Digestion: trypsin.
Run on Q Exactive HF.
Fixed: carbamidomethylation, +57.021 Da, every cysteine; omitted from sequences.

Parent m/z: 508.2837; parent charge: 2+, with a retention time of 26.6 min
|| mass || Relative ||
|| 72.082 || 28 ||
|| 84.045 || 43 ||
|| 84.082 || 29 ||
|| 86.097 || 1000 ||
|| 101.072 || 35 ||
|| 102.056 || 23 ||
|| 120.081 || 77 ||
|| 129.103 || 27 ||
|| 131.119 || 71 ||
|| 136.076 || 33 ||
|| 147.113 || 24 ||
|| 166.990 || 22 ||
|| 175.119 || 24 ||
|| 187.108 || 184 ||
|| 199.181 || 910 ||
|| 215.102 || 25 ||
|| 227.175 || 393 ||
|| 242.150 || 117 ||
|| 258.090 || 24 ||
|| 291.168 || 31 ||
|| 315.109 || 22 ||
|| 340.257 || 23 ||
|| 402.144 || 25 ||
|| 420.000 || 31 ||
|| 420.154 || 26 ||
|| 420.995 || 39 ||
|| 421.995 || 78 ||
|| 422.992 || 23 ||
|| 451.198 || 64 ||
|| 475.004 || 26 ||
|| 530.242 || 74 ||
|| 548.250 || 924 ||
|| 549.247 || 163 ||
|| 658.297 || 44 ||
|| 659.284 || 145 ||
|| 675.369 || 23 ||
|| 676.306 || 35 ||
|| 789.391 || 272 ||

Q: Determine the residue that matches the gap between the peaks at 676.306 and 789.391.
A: The two peaks differ by 113.085; this matches leucine or isoleucine (L/I), residue mass 113.084.

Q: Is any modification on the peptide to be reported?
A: Nope.

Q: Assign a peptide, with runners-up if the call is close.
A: IILQPCGSK
Estimated probability: 99%

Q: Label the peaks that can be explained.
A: 147.113 is y1, 291.168 is y3, 451.198 is y4, 548.250 is y5, 676.306 is y6, 789.391 is y7, 227.175 is b2, 340.257 is b3, 129.103 is y1-H2O, 530.242 is y5-H2O, 658.297 is y6-H2O, 659.284 is y6-NH3, 199.181 is a2, 242.150 is internal-LQ, 258.090 is internal-PC, 315.109 is internal-PCG, 402.144 is internal-PCGS, 84.045 is imm(Q-NH3), 84.082 is imm(K-NH3), 86.097 is imm(L/I), 101.072 is imm(Q)

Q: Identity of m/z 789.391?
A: The m/z 789.391 peak is y7, meaning the last 7 residues (LQPCGSK), charge 1+.

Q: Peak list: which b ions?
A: b2 and b3.

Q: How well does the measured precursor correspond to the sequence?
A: Theoretical m/z = 508.2839, thus error = -0.3 ppm.

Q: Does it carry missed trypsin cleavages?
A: None were missed.